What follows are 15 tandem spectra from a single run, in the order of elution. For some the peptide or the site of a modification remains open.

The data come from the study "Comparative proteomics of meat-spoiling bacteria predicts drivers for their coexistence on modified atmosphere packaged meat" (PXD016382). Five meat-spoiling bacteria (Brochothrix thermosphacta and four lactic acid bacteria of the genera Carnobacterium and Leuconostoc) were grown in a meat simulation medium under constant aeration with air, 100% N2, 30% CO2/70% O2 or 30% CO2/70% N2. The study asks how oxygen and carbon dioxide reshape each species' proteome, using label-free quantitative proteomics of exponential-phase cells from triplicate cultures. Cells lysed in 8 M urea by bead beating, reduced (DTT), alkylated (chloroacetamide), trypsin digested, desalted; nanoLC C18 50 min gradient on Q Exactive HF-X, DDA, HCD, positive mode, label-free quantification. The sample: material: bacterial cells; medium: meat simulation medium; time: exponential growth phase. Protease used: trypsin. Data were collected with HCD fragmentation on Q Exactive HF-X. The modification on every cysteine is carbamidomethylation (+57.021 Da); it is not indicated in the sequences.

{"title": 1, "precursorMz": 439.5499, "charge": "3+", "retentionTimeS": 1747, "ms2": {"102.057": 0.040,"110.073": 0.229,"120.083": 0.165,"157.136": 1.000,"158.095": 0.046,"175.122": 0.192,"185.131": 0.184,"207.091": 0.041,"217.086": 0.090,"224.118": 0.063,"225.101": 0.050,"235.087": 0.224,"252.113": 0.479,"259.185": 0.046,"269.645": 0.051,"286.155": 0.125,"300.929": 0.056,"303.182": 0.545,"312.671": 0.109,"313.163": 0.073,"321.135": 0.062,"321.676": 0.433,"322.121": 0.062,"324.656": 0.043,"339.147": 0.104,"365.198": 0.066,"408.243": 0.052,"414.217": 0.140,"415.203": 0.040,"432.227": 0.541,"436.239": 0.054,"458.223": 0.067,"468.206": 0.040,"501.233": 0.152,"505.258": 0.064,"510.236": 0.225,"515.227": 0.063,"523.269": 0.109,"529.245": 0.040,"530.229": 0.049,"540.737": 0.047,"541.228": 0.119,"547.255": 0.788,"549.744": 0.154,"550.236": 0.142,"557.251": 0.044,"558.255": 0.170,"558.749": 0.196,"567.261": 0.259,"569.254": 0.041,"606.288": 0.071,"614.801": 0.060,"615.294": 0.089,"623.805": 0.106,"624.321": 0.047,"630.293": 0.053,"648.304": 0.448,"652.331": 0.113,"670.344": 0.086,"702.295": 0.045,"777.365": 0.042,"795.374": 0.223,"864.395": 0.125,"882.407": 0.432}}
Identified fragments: none made
First choice: no confident match
Observed mass: 1315.628 Da

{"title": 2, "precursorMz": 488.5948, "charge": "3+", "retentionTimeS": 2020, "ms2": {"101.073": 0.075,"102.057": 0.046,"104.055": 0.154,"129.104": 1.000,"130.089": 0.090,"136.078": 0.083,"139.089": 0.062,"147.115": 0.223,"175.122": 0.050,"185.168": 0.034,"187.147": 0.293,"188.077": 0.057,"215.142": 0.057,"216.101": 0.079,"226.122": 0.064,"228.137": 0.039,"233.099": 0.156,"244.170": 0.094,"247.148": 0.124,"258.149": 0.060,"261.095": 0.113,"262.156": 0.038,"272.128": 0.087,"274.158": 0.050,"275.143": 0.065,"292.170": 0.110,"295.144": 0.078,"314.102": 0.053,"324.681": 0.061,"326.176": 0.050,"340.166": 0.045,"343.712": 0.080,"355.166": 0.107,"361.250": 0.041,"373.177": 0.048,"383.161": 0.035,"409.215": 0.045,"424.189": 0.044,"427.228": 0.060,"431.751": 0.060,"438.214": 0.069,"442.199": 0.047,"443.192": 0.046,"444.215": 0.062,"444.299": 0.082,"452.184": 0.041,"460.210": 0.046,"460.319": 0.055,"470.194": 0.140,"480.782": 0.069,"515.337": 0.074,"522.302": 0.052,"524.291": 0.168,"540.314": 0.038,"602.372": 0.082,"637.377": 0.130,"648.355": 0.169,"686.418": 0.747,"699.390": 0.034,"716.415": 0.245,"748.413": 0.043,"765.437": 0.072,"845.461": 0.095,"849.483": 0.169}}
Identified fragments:
147.115: y1
438.214: y4
648.355: y6
324.681: y6^2
215.142: b2
129.104: y1-H2O
130.089: y1-NH3
187.147: a2
101.073: imm Q
102.057: imm E
First choice: TLSQETGVPIHD(-h2o)GK (prob. 35%); or something else (prob. 65%)
Observed mass: 1462.763 Da

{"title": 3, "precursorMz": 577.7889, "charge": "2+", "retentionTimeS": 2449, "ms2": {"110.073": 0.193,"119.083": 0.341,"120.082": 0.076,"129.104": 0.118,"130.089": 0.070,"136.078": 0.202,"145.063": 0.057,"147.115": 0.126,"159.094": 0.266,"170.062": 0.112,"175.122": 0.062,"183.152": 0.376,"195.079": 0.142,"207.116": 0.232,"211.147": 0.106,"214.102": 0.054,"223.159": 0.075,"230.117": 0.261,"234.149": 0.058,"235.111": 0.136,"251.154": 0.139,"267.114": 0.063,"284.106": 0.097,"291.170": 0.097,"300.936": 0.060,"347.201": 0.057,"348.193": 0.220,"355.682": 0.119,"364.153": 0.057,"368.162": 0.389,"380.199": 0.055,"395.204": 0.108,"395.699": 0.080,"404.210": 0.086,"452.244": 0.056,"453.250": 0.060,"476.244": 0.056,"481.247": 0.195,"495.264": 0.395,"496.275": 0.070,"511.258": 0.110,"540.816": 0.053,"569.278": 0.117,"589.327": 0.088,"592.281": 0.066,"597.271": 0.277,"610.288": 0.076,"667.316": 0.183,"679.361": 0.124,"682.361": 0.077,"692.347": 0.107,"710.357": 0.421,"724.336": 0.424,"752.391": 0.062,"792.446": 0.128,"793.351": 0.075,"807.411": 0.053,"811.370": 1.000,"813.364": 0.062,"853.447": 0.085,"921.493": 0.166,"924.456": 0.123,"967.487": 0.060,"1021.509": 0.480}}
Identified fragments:
147.115: y1
347.201: y3
476.244: y4
589.327: y5
752.391: y6
853.447: y7
967.487: y8
129.104: y1-H2O
130.089: y1-NH3
284.106: b2-NH3
136.078: imm Y
159.094: imm W
First choice: WNTYIEAEK selected as M+1 (prob. 90%)
Modifications: none; Elemental formula: C53H76N12O17; Bond coverage: 7 of 8; Protein match: Peptide ABC transporter substrate-binding protein (BTBSAS_40076, A0A1D2L3X5); Observed mass: 1153.563 Da (M+1 peak)

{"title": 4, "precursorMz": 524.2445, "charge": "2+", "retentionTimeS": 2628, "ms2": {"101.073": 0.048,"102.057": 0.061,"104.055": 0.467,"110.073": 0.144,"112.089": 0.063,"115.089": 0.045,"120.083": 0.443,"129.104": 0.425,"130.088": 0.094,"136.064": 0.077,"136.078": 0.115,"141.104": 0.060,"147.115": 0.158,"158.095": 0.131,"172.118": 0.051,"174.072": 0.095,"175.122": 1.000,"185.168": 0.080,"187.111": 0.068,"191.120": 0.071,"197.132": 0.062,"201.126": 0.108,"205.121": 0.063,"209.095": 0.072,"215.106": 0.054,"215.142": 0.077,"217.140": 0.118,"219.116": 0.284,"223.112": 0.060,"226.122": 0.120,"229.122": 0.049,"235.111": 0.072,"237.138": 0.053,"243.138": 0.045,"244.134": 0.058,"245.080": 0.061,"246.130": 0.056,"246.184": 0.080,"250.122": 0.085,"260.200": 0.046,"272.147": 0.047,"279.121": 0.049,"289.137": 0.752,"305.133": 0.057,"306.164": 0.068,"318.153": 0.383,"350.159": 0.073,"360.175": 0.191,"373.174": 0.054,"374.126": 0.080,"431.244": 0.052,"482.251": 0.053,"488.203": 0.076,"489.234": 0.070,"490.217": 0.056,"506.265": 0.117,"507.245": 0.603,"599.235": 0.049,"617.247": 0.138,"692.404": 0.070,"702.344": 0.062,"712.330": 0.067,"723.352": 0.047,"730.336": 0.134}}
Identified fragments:
187.111: y2
318.153: y3
431.244: y4
244.134: b2
373.174: b3
488.203: b4
617.247: b5
730.336: b6
226.122: b2-H2O
599.235: b5-H2O
712.330: b6-H2O
702.344: a6
102.057: imm E
104.055: imm M
First choice: DKEDEIMS(-h2o)V (prob. 75%); or something else (prob. 25%)
Observed mass: 1046.474 Da

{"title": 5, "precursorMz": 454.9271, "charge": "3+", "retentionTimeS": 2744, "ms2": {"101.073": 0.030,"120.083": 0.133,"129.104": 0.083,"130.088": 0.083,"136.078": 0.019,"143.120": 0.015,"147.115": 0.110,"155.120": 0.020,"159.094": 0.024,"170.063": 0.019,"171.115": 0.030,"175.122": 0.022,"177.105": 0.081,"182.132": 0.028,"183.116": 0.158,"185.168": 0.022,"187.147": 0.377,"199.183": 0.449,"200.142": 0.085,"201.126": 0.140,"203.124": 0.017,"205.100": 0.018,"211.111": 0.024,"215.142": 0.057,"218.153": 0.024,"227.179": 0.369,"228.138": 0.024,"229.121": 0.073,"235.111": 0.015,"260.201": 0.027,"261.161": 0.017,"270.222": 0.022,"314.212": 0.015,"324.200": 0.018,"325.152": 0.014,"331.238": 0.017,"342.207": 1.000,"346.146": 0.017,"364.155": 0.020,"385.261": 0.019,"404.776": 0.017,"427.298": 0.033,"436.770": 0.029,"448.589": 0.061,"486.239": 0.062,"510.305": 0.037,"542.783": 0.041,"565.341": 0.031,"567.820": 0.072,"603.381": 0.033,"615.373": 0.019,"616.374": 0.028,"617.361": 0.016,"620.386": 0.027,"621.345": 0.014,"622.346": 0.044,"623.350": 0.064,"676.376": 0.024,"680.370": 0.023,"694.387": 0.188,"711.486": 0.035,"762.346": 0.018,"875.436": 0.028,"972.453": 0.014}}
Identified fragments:
147.115: y1
260.201: y2
187.147: y3^2
617.361: y5
436.770: y7^2
510.305: y8^2
567.820: y9^2
228.138: b2
129.104: y1-H2O
130.088: y1-NH3
211.111: b2-NH3
325.152: b3-H2O
972.453: b8-NH3
486.239: b8-H2O^2
542.783: b9-H2O^2
101.073: a1
200.142: a2
448.589: prec-H2O^3
120.083: imm F
First choice: QVDFVRDELIK selected as M+1 (prob. 99%)
Modifications: none; Elemental formula: C61H100N16O19; Bond coverage: 7 of 10; Observed mass: 1361.759 Da (M+1 peak)

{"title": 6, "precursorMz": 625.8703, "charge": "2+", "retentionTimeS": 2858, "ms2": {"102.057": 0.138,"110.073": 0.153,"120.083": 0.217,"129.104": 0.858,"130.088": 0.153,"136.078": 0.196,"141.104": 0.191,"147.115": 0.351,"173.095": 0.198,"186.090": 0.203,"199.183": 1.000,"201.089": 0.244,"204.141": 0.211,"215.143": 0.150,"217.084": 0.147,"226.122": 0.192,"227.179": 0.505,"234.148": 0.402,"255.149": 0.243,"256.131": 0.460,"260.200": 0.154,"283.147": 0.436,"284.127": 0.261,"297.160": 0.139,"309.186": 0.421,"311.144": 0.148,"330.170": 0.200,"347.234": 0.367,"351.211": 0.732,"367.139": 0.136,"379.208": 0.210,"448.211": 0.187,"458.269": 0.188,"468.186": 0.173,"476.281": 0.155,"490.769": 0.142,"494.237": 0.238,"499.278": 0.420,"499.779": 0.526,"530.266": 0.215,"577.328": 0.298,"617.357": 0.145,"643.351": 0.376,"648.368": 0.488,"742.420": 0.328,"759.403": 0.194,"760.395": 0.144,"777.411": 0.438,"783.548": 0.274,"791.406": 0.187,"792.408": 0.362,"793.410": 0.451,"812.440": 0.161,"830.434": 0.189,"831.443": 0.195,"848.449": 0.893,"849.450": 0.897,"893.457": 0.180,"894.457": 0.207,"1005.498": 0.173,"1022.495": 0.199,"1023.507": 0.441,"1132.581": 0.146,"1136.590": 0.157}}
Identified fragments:
147.115: y1
260.200: y2
783.548: y7
367.139: b3
468.186: b4
791.406: b7
129.104: y1-H2O
130.088: y1-NH3
617.357: prec-NH3^2
110.073: imm H
First choice: N(deam)NHTPLITVLK (prob. 35%); or NN(deam)HTPLITVLK (prob. 30%); or something else (prob. 35%)
Localization is not certain.
Observed mass: 1249.726 Da

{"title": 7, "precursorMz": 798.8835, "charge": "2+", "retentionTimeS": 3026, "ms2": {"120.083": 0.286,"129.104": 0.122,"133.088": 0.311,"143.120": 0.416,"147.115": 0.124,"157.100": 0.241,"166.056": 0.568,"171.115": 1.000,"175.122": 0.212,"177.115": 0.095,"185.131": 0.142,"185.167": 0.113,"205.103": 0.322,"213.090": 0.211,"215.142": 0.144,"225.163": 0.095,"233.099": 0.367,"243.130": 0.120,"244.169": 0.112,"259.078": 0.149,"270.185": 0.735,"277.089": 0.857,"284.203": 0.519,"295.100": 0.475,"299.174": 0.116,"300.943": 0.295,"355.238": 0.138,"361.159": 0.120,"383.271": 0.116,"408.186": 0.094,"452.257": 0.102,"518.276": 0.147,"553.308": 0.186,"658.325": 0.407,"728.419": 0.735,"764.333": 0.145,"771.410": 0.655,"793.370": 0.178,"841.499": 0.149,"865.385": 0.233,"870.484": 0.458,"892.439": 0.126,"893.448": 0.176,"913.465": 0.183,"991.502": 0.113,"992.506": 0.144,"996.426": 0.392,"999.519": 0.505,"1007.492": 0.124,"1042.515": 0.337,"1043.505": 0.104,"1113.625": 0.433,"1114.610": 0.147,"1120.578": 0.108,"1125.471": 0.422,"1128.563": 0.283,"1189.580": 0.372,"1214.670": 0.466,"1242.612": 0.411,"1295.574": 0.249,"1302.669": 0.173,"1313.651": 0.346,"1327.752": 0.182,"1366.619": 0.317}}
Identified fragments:
166.056: y1
295.100: y2
408.186: y3
215.142: b2
913.465: b8
1042.515: b9
1189.580: b10
1302.669: b11
277.089: y2-H2O
120.083: imm F
First choice: LTNHGYNIEFIEM(ox) (prob. 99%)
Modifications: oxidation on M13; Elemental formula: C71H105N17O23S; Bond coverage: 6 of 12; Protein match: DNA-directed RNA polymerase subunit epsilon (rnpZA, A0A1D2KQ32); Observed mass: 1595.752 Da

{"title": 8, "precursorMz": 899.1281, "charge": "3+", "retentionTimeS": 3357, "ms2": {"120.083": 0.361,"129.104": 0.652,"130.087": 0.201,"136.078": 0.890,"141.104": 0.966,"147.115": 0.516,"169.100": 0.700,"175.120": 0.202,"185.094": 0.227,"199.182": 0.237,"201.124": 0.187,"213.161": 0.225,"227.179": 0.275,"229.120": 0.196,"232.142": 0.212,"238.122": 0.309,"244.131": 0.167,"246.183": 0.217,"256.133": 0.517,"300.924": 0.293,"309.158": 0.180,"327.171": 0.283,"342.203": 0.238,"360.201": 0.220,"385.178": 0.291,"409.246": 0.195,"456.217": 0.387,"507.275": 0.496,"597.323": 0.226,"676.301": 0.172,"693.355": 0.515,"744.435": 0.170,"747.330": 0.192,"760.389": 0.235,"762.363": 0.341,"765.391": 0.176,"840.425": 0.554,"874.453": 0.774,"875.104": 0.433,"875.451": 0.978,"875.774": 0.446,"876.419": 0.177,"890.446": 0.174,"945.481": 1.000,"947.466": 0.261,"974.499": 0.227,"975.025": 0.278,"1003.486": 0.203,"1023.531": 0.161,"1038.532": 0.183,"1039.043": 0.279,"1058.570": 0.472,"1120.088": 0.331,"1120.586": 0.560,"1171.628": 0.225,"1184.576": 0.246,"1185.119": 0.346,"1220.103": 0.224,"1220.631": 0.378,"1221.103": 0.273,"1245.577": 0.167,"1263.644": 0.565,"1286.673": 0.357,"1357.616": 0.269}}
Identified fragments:
147.115: y1
246.183: y2
409.246: y3
597.323: y5
760.389: y6
945.481: y8
1058.570: y9
1171.628: y10
1286.673: y11
765.391: y13^2
874.453: y15^2
974.499: y17^2
1038.532: y18^2
1120.088: y19^2
1184.576: y20^2
1220.103: y21^2
1263.644: y22^2
875.104: y23^3
169.100: b2
256.133: b3
327.171: b4
456.217: b5
747.330: b7
947.466: b9
762.363: b14^2
875.451: b16^2
129.104: y1-H2O
130.087: y1-NH3
238.122: b3-H2O
309.158: b4-H2O
141.104: a2
185.094: internal-PS
199.182: internal-LL-CO
201.124: internal-TV
227.179: internal-LL
229.120: internal-DL
244.131: internal-DK
342.203: internal-DLL
385.178: internal-PSAE
676.301: internal-PSAEYQ
120.083: imm F
136.078: imm Y
1039.043: y18^2 iso1
1120.586: y19^2 iso1
First choice: APSAEYQTVFADKDLLANYSTYVK selected as M+1 (prob. 99%)
Modifications: none; Elemental formula: C123H184N28O40; Bond coverage: 18 of 23; Protein match: histidine kinase (CNY62_09105, A0A1D2LXH6); Observed mass: 2694.362 Da (M+1 peak)

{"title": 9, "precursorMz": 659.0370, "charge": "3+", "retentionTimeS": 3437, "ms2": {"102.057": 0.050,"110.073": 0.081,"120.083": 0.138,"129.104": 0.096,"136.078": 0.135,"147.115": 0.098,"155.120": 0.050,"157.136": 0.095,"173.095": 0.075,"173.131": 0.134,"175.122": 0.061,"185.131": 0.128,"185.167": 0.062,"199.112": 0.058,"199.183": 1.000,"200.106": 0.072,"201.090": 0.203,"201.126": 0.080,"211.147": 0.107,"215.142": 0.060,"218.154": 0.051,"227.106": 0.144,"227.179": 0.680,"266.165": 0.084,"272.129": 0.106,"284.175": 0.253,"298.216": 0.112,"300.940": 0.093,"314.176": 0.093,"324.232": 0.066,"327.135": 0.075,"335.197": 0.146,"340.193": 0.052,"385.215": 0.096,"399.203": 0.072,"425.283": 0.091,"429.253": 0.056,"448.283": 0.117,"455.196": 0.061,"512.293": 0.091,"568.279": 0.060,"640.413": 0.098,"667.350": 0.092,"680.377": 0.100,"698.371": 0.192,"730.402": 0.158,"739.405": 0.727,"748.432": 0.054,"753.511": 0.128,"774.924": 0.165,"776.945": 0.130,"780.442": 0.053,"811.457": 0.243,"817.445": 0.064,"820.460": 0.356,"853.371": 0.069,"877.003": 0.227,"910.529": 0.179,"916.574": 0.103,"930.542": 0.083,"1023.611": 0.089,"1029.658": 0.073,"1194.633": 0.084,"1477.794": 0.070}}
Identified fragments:
147.115: y1
284.175: y2
399.203: y3
200.106: y3^2
512.293: y4
698.371: y5
811.457: y6
910.529: y7
1023.611: y8
1477.794: y12
739.405: y12^2
774.924: y13^2
227.179: b2
298.216: b3
129.104: y1-H2O
266.165: y2-H2O
730.402: y12-H2O^2
199.183: a2
157.136: internal-LA-CO
173.095: internal-AE-CO
185.131: internal-LA
201.090: internal-AE
272.129: internal-AEA
314.176: internal-LAE
327.135: internal-PNN(deam)
385.215: internal-LAEA
455.196: internal-PNN(deam)Q
568.279: internal-PNN(deam)QL
667.350: internal-PNN(deam)QLV
102.057: imm E
110.073: imm H
First choice: ILAEAPNN(deam)QLVIWLDHK (prob. 45%); or ILAEAPN(deam)NQLVIWLDHK (prob. 45%); or ILAEAPNNQ(deam)LVIWLDHK (prob. 5%)
Localization is not certain.
Observed mass: 1974.089 Da

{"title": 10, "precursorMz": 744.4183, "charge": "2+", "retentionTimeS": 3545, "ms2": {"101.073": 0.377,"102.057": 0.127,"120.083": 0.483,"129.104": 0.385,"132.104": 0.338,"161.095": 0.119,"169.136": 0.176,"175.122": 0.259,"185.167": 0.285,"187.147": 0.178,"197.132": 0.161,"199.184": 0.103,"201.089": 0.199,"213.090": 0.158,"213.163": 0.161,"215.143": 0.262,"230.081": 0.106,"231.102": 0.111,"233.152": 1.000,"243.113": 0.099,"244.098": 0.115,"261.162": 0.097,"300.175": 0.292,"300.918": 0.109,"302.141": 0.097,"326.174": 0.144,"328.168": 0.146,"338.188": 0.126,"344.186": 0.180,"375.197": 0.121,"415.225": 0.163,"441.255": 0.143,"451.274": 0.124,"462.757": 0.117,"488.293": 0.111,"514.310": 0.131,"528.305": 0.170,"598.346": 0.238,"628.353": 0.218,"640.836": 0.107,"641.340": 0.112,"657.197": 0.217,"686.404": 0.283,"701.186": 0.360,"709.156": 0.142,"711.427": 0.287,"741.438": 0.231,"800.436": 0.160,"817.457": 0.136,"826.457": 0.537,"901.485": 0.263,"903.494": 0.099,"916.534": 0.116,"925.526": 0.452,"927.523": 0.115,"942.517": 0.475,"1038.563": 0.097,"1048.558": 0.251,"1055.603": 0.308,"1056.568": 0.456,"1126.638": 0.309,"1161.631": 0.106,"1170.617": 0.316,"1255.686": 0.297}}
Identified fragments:
132.104: y1
233.152: y2
628.353: b6
741.438: b7
942.517: b9
1055.603: b10
528.305: b10^2
1126.638: b11
1255.686: b12
215.143: y2-H2O
344.186: y3-H2O
415.225: y4-H2O
462.757: b9-H2O^2
302.141: internal-AET
102.057: imm E
120.083: imm F
First choice: KFVN(-nh3)GVISNIAETI (prob. 70%); or something else (prob. 30%)
Observed mass: 1486.822 Da

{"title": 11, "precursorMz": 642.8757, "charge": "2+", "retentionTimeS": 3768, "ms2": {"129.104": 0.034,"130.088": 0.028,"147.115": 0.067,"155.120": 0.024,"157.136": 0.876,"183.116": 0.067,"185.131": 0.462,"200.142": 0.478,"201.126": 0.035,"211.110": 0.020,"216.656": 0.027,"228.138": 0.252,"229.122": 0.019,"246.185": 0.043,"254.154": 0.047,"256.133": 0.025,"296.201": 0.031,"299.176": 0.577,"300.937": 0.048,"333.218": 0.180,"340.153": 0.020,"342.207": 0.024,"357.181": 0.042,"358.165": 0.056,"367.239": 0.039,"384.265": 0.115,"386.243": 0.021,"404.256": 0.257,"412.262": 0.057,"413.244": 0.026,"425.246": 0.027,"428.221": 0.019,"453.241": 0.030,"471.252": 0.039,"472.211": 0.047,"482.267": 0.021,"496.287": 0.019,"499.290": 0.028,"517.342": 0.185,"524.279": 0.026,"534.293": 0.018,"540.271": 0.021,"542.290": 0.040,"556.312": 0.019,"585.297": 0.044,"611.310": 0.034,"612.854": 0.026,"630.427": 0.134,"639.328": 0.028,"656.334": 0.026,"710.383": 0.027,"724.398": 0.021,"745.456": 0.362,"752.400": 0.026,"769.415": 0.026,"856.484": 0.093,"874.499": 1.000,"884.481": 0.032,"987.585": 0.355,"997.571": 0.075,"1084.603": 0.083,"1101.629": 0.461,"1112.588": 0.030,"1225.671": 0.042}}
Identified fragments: none made
First choice: no reliable match
Observed mass: 1283.737 Da

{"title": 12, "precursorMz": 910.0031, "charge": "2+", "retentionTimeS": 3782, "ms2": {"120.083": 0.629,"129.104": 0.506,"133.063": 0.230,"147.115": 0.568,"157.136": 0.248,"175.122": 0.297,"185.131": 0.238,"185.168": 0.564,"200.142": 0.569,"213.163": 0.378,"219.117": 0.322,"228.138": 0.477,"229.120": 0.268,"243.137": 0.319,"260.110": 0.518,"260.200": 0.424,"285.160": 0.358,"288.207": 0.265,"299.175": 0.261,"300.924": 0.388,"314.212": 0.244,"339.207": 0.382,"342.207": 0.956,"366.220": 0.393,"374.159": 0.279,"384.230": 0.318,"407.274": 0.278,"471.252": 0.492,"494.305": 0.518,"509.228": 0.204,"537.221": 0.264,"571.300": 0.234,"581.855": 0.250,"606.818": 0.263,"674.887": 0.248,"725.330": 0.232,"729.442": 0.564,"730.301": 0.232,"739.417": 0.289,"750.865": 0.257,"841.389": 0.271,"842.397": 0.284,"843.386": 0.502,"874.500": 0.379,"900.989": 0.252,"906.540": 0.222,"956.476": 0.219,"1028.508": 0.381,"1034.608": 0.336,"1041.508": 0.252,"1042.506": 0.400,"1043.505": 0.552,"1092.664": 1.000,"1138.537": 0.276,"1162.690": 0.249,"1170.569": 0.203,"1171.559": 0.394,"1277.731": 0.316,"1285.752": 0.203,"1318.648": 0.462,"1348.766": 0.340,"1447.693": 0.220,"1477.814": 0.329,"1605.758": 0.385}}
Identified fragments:
147.115: y1
260.200: y2
407.274: y3
494.305: y4
906.540: y8
1034.608: y9
1162.690: y10
581.855: y10^2
1277.731: y11
1348.766: y12
674.887: y12^2
1477.814: y13
739.417: y13^2
229.120: b2
342.207: b3
471.252: b4
1028.508: b9
571.300: b10^2
606.818: b11^2
129.104: y1-H2O
314.212: a3
120.083: imm F
First choice: S(fo)LLEADKQDLALSFLK (prob. 65%); or (fo)-SLLEADKQDLALSFLK (prob. 25%)
Localization is not certain.
Protein match: Phosphoglycerate kinase (pgk, A0A1D2KJJ8); Observed mass: 1817.992 Da

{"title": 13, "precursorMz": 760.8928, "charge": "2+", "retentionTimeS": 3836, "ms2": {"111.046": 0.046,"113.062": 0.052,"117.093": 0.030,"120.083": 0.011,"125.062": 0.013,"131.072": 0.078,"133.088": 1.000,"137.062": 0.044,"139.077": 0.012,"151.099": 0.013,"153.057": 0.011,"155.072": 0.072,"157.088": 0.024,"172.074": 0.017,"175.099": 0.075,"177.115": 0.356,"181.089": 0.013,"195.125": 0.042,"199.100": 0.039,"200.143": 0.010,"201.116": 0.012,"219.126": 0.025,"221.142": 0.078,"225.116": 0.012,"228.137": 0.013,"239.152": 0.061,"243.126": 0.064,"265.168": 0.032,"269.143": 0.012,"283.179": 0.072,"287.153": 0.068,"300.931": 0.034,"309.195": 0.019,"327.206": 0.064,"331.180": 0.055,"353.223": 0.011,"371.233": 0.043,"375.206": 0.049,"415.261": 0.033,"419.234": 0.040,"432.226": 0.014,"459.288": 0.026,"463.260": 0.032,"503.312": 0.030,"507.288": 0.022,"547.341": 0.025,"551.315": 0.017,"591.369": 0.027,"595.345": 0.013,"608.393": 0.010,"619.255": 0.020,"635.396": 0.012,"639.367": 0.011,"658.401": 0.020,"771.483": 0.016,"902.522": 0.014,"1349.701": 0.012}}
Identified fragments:
432.226: y3
658.401: y5
771.483: y6
902.522: y7
1349.701: y11
172.074: b1
619.255: b5
120.083: imm F
First choice: (carb)-QGENFMILLEQR (prob. 40%); or something else (prob. 60%)
Observed mass: 1519.771 Da

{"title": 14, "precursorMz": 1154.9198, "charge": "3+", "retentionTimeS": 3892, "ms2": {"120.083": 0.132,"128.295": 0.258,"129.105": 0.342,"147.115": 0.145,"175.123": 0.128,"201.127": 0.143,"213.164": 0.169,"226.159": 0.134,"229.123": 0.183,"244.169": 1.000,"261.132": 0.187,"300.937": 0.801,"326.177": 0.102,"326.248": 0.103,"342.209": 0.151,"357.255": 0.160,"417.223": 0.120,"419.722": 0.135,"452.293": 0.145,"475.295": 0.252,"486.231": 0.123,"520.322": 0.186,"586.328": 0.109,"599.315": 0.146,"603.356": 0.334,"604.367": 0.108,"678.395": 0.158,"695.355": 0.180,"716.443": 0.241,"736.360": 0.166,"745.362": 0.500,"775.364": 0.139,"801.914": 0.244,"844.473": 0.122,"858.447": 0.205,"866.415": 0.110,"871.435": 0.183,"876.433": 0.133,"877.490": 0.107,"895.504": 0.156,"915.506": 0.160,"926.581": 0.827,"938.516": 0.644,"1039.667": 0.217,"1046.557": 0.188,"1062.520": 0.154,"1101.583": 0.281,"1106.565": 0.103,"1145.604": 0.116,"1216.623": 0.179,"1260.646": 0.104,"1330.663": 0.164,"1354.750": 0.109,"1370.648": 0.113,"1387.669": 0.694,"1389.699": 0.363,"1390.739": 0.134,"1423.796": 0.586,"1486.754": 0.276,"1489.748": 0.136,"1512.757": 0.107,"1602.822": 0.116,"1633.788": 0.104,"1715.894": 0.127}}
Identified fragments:
147.115: y1
244.169: y2
357.255: y3
520.322: y4
678.395: y6
938.516: y8
1101.583: y9
1216.623: y10
1330.663: y11
1387.669: y12
1486.754: y13
1633.788: y14
844.473: b8
915.506: b9
1046.557: b10
1489.748: b14
745.362: b14^2
1602.822: b15
801.914: b15^2
1715.894: b16
858.447: b16^2
129.105: y1-H2O
226.159: y2-H2O
603.356: y5-H2O
1370.648: y12-NH3
736.360: b14-H2O^2
342.209: internal-DLL
417.223: internal-LM(ox)VG
695.355: internal-PYGTYL
120.083: imm F
First choice: IGTKPAFEAMQEADLLLM(ox)VGNDYPYGTYLPK selected as M+1 (prob. 90%)
Modifications: oxidation on M18; Elemental formula: C158H241N35O48S2; Bond coverage: 18 of 30; Observed mass: 3461.738 Da (M+1 peak)

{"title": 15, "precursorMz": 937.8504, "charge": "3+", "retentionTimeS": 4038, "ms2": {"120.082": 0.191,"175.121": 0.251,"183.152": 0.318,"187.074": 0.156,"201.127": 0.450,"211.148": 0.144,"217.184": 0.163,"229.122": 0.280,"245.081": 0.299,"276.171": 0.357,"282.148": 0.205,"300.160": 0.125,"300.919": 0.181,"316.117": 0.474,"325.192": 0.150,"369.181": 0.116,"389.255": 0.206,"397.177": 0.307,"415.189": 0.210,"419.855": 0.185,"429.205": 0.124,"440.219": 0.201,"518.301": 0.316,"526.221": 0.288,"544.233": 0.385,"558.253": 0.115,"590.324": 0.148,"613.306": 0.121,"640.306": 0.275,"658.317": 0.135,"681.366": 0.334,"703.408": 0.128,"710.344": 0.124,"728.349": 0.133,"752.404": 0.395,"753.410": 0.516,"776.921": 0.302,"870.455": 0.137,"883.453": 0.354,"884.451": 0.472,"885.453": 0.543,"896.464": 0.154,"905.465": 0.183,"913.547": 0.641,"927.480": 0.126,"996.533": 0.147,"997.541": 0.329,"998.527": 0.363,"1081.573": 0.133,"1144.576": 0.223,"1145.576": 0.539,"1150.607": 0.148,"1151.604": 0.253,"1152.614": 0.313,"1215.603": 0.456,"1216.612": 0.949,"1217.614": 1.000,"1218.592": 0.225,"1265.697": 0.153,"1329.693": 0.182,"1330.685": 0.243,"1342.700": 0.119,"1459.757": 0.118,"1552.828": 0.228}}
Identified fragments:
590.324: y5
703.408: y6
913.547: y8
1342.700: y12
1552.828: y14
776.921: y14^2
870.455: b9
927.480: b10
1145.576: b12
325.192: b4-H2O
120.082: imm F
First choice: LASAEVEGIGFAIPINDAEPIINSLEK selected as M+1 (prob. 90%)
Modifications: none; Elemental formula: C126H204N30O42; Bond coverage: 8 of 26; Protein match: Serine protease (CNY62_05420, A0A1D2LMJ5); Observed mass: 2810.529 Da (M+1 peak)